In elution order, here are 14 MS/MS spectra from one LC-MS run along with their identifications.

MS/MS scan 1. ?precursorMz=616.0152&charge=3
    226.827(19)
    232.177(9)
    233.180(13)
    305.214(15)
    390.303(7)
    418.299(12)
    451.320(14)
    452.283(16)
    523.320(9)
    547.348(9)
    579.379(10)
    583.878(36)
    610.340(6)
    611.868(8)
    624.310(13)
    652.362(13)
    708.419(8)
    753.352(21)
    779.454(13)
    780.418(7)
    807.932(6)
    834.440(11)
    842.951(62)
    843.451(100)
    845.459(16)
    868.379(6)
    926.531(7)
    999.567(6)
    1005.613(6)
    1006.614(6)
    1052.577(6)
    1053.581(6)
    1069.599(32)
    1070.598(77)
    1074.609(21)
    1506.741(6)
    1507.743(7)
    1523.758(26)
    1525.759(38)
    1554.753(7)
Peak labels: y6 (753.352); tag ion (305.214); y5 (624.310); b1 (418.299); b4^2 (547.348); b5^2 (611.868); a1 (390.303); y7 (868.379); parent-NH3^3 (610.340)
ID: (+304.21)-IQK(+304.21)DESFTNR [fairly high]
PTMs: a TMTpro tag on the N-terminus and a TMTpro tag on K3 | Neutral mass: 1845.024 Da

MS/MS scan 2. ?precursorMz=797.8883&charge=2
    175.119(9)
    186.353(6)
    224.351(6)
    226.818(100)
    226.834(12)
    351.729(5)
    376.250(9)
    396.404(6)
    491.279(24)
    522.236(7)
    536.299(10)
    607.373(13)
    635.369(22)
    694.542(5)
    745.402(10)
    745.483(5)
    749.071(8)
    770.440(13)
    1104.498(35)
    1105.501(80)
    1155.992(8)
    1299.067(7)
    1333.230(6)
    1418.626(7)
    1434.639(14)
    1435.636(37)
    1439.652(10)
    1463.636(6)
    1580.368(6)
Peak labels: y9 (1104.498); b2 (491.279); b1 (376.250); y1 (175.119); y4 (522.236)
ID: (+304.21)-ADPLNEEEMSR [fairly high]
PTMs: a TMTpro tag on the N-terminus | Neutral mass: 1593.762 Da

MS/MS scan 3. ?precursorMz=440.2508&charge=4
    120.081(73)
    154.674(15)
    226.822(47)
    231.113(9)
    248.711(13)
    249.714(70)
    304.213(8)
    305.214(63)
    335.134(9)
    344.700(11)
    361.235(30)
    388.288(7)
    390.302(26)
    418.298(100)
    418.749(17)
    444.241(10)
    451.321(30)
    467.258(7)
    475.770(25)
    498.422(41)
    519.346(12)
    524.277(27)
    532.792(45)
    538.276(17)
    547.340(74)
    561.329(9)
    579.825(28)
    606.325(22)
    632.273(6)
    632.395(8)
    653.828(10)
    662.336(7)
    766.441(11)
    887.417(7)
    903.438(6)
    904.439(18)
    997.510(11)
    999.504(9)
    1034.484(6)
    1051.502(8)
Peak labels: b1 (418.298); b2 (547.340); F immonium (120.081); tag ion (305.214); y6^2 (532.792); y1 (451.321); y3^2 (361.235); y6-NH3^2 (524.277); a1 (390.302); y5^2 (475.770); y7^2 (606.325); y4^2 (418.749); a2 (519.346); y2^2 (304.213); y5-NH3^2 (467.258); y8-NH3^2 (662.336)
ID: (+304.21)-LEFNNDNRK(+304.21) [high]
PTMs: a TMTpro tag on the N-terminus and a TMTpro tag on K9 | Neutral mass: 1756.974 Da

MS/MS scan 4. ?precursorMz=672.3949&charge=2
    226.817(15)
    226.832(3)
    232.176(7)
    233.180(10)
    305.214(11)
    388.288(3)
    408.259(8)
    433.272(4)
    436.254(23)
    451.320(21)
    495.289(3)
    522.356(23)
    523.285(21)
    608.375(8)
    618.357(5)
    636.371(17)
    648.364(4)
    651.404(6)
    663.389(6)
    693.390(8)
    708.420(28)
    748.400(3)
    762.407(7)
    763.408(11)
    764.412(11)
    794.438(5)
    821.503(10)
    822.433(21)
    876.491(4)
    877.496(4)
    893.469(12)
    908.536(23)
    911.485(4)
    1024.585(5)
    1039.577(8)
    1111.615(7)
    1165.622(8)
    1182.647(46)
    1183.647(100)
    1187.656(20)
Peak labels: y4 (708.420); y2 (522.356); y6 (908.536); b1 (436.254); b5 (822.433); y1 (451.320); b2 (523.285); b3 (636.371); b6 (893.469); tag ion (305.214); y5 (821.503); a3 (608.375); b4 (693.390); a1 (408.259); parent-H2O^2 (663.389); y3 (651.404); a5 (794.438); b3-H2O (618.357); a2 (495.289)
ID: (+304.21)-MSIGEAK(+304.21) [high]
PTMs: a TMTpro tag on the N-terminus and a TMTpro tag on K7 | Neutral mass: 1342.775 Da

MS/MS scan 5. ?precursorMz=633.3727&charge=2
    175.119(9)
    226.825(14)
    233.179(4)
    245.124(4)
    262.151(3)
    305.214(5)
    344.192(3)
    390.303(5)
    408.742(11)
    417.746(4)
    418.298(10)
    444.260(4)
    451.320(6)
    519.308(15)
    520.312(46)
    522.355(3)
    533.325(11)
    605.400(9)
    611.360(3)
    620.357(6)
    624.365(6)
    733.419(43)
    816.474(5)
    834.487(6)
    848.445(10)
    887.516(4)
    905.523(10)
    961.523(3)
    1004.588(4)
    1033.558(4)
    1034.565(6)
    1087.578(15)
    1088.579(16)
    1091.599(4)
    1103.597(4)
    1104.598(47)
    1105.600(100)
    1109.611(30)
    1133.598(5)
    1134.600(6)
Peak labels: y7 (733.419); b2 (533.325); y8 (848.445); b6 (905.523); b1 (418.298); y1 (175.119); parent-H2O^2 (624.365); b5 (834.487); b3 (620.357); tag ion (305.214); a1 (390.303); b5-H2O (816.474); y2-NH3 (245.124); b6-H2O (887.516); b7 (1004.588); y2 (262.151); y3-NH3 (344.192)
ID: (+304.21)-IDSLTAVSR [high]
PTMs: a TMTpro tag on the N-terminus | Neutral mass: 1264.731 Da

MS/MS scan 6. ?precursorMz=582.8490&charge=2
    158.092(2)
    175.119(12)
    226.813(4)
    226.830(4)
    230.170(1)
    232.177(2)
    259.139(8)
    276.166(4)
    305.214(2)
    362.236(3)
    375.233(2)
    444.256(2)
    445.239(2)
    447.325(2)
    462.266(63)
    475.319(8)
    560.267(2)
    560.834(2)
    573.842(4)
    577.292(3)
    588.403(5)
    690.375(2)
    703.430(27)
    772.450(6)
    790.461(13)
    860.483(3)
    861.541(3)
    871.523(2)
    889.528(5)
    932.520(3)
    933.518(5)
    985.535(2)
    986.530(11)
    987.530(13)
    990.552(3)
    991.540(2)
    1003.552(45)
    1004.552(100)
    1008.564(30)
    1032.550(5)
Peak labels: y4 (462.266); b4 (703.430); b5 (790.461); y1 (175.119); b2 (475.319); y2-NH3 (259.139); b5-H2O (772.450); b6 (889.528); b3 (588.403); parent-H2O^2 (573.842); y2 (276.166); b1 (362.236); y5 (577.292); b6-H2O (871.523); y1-NH3 (158.092); y6 (690.375); y3 (375.233); y5-NH3 (560.267); y4-H2O (444.256); tag ion (305.214); y4-NH3 (445.239); a2 (447.325)
ID: (+304.21)-GLLDSVTR [high]
PTMs: a TMTpro tag on the N-terminus | Neutral mass: 1163.683 Da

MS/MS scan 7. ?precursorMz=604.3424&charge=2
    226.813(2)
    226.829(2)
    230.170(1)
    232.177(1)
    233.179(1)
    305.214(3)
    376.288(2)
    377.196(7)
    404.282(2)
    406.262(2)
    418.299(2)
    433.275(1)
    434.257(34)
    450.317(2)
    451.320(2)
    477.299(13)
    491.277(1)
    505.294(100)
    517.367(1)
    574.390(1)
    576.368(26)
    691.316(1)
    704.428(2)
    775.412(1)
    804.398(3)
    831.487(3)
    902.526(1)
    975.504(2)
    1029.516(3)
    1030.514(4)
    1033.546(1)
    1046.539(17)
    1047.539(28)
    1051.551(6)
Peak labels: y3 (377.196); tag ion (305.214); b5 (831.487); b1 (433.275); b6 (902.526); y7 (775.412)
ID: (+304.21)-QGLLDAMR [fairly high]
PTMs: a TMTpro tag on the N-terminus | Neutral mass: 1206.670 Da

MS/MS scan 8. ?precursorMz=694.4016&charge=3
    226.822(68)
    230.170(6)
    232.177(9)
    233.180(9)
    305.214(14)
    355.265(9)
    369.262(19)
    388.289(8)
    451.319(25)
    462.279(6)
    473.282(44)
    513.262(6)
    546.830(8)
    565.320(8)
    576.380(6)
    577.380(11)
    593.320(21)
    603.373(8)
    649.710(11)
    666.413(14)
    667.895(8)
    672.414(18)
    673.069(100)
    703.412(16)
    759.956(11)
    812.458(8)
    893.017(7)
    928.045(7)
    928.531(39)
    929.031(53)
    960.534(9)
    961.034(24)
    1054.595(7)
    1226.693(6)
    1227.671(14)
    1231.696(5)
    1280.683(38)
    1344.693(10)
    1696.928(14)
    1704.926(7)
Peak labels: parent-CH4SO^3 (673.069); y12-CH4SO (1280.683); b1^2 (369.262); b7^2 (703.412); tag ion (305.214); b8^2 (759.956); y12 (1344.693); b6^2 (667.895); b5^2 (603.373); b4^2 (546.830); y8-CH4SO (812.458); y10-CH4SO (1054.595)
ID: (+304.21)-K(+304.21)PEEIEALM(+15.99)VAAR [fairly high]
PTMs: a TMTpro tag on the N-terminus, a TMTpro tag on K1 and oxidation on M9 | Neutral mass: 2080.183 Da

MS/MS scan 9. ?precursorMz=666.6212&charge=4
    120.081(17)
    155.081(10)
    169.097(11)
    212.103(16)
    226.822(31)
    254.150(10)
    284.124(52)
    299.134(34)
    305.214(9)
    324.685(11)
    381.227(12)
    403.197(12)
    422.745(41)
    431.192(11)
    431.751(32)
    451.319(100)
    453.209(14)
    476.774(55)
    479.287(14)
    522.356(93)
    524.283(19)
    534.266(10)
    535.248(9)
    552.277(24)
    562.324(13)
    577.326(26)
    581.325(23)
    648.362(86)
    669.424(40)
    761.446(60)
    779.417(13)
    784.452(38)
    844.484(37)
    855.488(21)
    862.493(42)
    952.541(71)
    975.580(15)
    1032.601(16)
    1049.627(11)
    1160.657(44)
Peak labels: y1 (451.319); y2 (522.356); b5 (648.362); y6 (952.541); b6 (761.446); y6^2 (476.774); PAD internal (284.124); b10 (1160.657); b7 (862.493); y3 (669.424); y4 (784.452); b7-H2O (844.484); PNS internal (299.134); b4 (577.326); PNSPGV internal (552.277); y5 (855.488); F immonium (120.081); PN internal (212.103); b9 (1032.601); b8 (975.580); PNSPG internal (453.209); PADF internal (431.192); PA internal (169.097); PG internal (155.081); PGV internal (254.150); tag ion (305.214)
ID: (+304.21)-AGSGALTLGQPNSPGVPADFAK(+304.21) [high]
PTMs: a TMTpro tag on the N-terminus and a TMTpro tag on K22 | Neutral mass: 2662.456 Da

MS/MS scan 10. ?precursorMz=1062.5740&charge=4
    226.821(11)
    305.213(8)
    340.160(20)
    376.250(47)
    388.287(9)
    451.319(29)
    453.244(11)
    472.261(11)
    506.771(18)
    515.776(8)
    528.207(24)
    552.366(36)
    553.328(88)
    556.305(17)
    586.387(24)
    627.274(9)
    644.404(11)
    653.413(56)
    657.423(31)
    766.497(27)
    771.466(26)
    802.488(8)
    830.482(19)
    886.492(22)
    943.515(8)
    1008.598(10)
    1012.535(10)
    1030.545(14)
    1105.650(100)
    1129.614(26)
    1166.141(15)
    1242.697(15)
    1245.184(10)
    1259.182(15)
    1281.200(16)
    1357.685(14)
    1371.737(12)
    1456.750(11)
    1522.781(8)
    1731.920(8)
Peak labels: y8 (1105.650); y8^2 (553.328); y3 (653.413); b1 (376.250); y2 (552.366); b4 (657.423); y1 (451.319); y4 (766.497); b5 (771.466); b3 (586.387); PEWD internal (528.207); PGGQ internal (340.160); PNK(+304.21)W internal (830.482); y17^2 (1281.200); b20^2 (1371.737); PGGQL internal (453.244); PNK(+304.21) internal (644.404); b8-NH3 (1012.535); y7 (1008.598); PEWDV internal (627.274); tag ion (305.213); y13 (1731.920)
ID: (+304.21)-APLANNGSVLEQSTPNK(+304.21)WPEWDVPGGQLTTK(+304.21) [fairly high]
PTMs: a TMTpro tag on the N-terminus, a TMTpro tag on K17 and a TMTpro tag on K31 | Neutral mass: 4246.267 Da

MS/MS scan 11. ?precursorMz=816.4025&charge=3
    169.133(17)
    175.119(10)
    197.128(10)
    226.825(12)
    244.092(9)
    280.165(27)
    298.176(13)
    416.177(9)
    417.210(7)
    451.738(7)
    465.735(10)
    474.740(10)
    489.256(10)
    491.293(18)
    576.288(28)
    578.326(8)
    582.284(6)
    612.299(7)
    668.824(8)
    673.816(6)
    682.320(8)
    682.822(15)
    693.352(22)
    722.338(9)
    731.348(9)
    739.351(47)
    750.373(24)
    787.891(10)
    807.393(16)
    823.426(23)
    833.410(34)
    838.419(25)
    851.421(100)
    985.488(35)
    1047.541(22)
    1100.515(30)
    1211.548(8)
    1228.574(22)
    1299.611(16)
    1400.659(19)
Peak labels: b5 (851.421); y5 (739.351); y7 (985.488); b5-H2O (833.410); y8 (1100.515); y4 (576.288); TPV-H2O internal (280.165); y6 (838.419); b4 (750.373); a5 (823.426); b3 (693.352); y9 (1228.574); b7 (1047.541); y11 (1400.659); b1 (491.293); PV-CO internal (169.133); y10 (1299.611); TPV internal (298.176); PV internal (197.128); y3 (489.256); y1 (175.119); TAQD internal (416.177); QD internal (244.092); y9-NH3 (1211.548); b2 (578.326); PVTAQD internal (612.299)
ID: (+304.21)-WSDGTPVTAQDFVYSWQR [high]
PTMs: a TMTpro tag on the N-terminus | Neutral mass: 2446.186 Da

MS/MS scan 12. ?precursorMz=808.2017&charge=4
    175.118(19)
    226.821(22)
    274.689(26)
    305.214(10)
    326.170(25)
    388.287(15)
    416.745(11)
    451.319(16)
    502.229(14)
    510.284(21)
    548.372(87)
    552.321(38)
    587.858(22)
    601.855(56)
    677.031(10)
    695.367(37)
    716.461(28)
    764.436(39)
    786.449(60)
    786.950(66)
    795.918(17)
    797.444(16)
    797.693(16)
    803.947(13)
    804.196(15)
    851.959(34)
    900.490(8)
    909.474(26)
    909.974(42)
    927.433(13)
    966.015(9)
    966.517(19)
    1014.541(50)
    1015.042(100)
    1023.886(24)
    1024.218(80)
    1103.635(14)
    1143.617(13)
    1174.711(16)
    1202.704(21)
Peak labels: y18^2 iso1 (1015.042); b8^2 (601.855); y18^2 (1014.541); y16^2 iso1 (909.974); b11^2 (764.436); b7^2 (552.321); y12^2 (695.367); y15^2 (851.959); y16^2 (909.474); PID internal (326.170); b8 (1202.704); y8^2 (510.284); y17^2 iso1 (966.517); y1 (175.118); a8 (1174.711); parent-NH3^4 iso1 (804.196); b7 (1103.635); parent-NH3^4 (803.947); b4^2 (416.745); tag ion (305.214); y17^2 (966.015)
ID: (+304.21)-RIEELTGVPIDIISTGPDRTETMILR [fairly high]
PTMs: a TMTpro tag on the N-terminus | Neutral mass: 3228.778 Da

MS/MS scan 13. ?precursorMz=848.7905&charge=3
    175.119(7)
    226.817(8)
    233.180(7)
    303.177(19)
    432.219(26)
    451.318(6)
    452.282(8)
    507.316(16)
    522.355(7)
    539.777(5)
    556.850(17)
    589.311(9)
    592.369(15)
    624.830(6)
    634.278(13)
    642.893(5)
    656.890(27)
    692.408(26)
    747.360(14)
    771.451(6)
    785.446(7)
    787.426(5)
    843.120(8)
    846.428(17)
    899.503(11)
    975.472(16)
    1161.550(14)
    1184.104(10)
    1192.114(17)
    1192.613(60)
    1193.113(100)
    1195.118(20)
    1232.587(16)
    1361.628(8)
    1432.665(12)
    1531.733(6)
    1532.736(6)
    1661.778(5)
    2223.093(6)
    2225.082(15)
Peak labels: b6^2 (656.890); b7^2 (692.408); y3 (432.219); y2 (303.177); y7 (846.428); b4^2 (556.850); y10 (1232.587); b3^2 (507.316); y8 (975.472); b5^2 (592.369); y6 (747.360); y9 (1161.550); y5 (634.278); y12 (1432.665); b10^2 (899.503); y11 (1361.628); b1 (452.282); parent-NH3^3 (843.120); b8^2 (785.446); y1 (175.119); y13 iso1 (1532.736); y13 (1531.733)
ID: (+304.21)-FK(+304.21)EVAEAWEVLSDEQR [high]
PTMs: a TMTpro tag on the N-terminus and a TMTpro tag on K2 | Neutral mass: 2543.350 Da

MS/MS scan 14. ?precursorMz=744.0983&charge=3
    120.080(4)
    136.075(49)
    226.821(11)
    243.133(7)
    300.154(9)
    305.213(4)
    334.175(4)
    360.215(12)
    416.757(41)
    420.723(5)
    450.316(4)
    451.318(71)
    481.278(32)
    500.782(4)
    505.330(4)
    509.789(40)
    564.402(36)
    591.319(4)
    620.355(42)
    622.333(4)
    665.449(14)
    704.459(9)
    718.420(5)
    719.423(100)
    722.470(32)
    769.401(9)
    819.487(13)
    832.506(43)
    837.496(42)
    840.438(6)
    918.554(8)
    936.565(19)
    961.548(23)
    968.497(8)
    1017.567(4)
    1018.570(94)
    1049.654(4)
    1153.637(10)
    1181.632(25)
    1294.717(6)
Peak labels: b4 (719.423); b7 (1018.570); y1 (451.318); Y immonium (136.075); b5 (832.506); y5 (837.496); b3 (620.355); y2 (564.402); y4 (722.470); b8 (1181.632); b6 (961.548); y6 (936.565); y3 (665.449); y5-H2O (819.487); a8 (1153.637); LEG internal (300.154); y4-H2O (704.459); y6-H2O (918.554); LE internal (243.133); b9 (1294.717); tag ion (305.213); y7 (1049.654); GYL internal (334.175); b2 (505.330)
ID: (+304.21)-SLDVLEGYLVDGTLK(+304.21) [high]
PTMs: a TMTpro tag on the N-terminus and a TMTpro tag on K15 | Neutral mass: 2229.273 Da

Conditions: Digest: trypsin. Acquisition instrument: Orbitrap Fusion Lumos.